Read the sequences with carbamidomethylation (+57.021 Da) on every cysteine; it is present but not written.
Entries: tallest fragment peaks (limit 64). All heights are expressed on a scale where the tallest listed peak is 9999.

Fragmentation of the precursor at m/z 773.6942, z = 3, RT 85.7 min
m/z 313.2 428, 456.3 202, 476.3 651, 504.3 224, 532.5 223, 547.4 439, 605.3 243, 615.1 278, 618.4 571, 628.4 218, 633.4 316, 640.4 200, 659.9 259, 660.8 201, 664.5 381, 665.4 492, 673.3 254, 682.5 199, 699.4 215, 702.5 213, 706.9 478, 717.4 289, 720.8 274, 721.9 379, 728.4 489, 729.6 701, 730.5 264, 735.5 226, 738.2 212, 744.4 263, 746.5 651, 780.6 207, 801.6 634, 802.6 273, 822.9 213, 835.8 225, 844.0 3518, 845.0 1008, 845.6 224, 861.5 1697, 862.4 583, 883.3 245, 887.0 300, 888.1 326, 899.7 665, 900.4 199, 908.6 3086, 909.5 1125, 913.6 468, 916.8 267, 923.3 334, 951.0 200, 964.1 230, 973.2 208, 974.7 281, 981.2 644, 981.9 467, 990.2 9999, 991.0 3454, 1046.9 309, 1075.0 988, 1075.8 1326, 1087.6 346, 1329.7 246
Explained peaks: 476.3 y4; 547.4 y5; 618.4 y6; 746.5 y7; 861.5 y8; 721.9 y13++; 844.0 y15++; 908.6 y16++; 990.2 y17++; 1075.0 y19++; 504.3 b5; 633.4 b6; 780.6 b7; 673.3 b12++; 887.0 b16++; 728.4 y7-H2O; 862.4 y8 isotope
Interpretation: GLGIYEFPDDESIDQAATVEK plus a sodium ion in place of a proton (+21.982 Da), site not determined (fairly confident, 90%)
Measured neutral mass: 2318.061 Da

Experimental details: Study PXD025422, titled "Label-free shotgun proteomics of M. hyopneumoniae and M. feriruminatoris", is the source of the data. Species in the dataset: Mesomycoplasma hyopneumoniae 232 and Mycoplasma feriruminatoris. Conditions of this sample: strain: 232; material: cells; medium: Hayflick medium without glucose with 0.5% sodium pyruvate; time: 48 h growth. Proteolysis: trypsin. Mass spectrometer LTQ Orbitrap Velos, fragmentation CID. MS2 resolution: low (0.5 m/z tolerance).